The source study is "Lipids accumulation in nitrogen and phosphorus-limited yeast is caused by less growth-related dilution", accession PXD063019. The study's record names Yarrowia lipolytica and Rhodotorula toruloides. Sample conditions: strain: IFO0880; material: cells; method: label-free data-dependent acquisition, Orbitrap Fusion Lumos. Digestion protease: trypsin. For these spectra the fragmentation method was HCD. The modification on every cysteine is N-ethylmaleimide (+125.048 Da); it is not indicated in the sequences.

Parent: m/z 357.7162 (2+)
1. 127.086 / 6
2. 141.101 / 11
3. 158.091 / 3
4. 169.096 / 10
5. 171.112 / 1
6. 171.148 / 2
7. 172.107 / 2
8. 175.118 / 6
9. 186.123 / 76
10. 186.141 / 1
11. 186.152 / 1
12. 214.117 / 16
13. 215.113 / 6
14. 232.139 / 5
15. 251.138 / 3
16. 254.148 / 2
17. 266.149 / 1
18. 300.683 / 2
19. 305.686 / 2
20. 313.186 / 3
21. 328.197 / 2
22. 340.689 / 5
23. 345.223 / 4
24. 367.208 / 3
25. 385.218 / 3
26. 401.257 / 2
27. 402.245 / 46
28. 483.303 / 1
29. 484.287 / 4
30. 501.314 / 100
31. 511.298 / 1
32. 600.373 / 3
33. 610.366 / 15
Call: NVVGLGR [0.99]
Chemical formula: C30H55N11O9; Monoisotopic mass: 713.4184 Da; Mass error: -0.8 ppm; Explained intensity: 79%; Bonds covered: 5 of 6; Precursor neutral mass: 713.418 Da; Order not shown by the fragments: N1-V2
Peak identities: 175.12 (y(1)); 232.14 (y(2)); 345.22 (y(3)); 402.25 (y(4)); 501.31 (y(5)); 214.12 (b(2)); 313.19 (b(3)); 158.09 (y(1)-NH3); 215.11 (y(2)-NH3); 328.20 (y(3)-NH3); 385.22 (y(4)-NH3); 484.29 (y(5)-NH3); 186.12 (a(2)); 171.11 (internal GL)